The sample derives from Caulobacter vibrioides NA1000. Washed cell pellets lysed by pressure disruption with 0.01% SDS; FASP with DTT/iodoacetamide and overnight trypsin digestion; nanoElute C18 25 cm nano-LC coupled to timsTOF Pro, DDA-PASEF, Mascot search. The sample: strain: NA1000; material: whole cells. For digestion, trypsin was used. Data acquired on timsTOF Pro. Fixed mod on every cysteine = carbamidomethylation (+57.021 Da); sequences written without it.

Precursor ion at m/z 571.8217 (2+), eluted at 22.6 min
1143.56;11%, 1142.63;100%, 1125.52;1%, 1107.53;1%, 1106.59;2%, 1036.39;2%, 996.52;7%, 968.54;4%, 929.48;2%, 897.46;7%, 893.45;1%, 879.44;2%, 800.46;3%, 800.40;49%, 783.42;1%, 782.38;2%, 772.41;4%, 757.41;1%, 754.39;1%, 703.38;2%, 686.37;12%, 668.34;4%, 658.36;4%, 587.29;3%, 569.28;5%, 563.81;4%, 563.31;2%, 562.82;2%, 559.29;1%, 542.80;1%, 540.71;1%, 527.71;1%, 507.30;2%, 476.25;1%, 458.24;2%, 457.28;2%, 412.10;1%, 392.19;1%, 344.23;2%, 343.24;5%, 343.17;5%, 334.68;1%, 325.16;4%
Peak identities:
343.24: y3 +PVK
457.28: y4 +N
800.46: y7 +PFV
507.30: y9²⁺ +GR
343.17: b3 +EGR
587.29: b5 +PF
686.37: b6 +V
800.40: b7 +N
897.46: b8 +P
996.52: b9 +V
325.16: b3-H2O
569.28: b5-H2O
668.34: b6-H2O
334.68: b6-H2O²⁺
392.19: b7-NH3²⁺
879.44: b8-H2O
658.36: a6
772.41: a7
968.54: a9
562.82: prec-H2O²⁺
563.31: prec-NH3²⁺
1142.63: prec
458.24: internal PFVN
Rank 1: EGRPFVNPVK
P(correct): 99%
Mass error: +3.9 ppm
Bond coverage: 7 of 9
Protein match: Ring hydroxylating diooxygenase (CCNA_00774, A0A0H3C7S2)
Protein positions: 352-361
Protein's organism: Caulobacter vibrioides
Measured neutral mass: 1141.629 Da
Residues whose order the peaks leave open: G2-R3, P4-F5